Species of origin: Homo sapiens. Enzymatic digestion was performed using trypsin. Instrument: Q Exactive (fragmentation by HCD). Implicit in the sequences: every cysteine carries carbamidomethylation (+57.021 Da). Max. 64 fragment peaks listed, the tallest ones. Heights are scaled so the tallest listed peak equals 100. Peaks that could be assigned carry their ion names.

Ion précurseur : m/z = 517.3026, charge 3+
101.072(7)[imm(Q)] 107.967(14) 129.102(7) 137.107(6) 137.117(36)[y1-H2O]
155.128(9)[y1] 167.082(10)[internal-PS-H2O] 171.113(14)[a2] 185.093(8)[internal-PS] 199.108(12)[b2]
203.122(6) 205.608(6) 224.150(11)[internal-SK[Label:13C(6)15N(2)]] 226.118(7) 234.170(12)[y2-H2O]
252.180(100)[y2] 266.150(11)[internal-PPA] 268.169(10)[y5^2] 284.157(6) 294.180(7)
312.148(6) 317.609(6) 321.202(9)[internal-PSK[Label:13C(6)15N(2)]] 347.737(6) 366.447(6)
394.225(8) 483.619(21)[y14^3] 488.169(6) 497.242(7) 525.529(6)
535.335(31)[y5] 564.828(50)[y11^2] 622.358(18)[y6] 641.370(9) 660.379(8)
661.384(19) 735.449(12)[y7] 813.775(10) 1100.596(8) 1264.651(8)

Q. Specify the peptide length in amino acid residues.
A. 15 residues in total.

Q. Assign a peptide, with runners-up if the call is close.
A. TPSK[Label:13C(6)15N(2)]PPAQLSPSVPK[Label:13C(6)15N(2)] [0.99]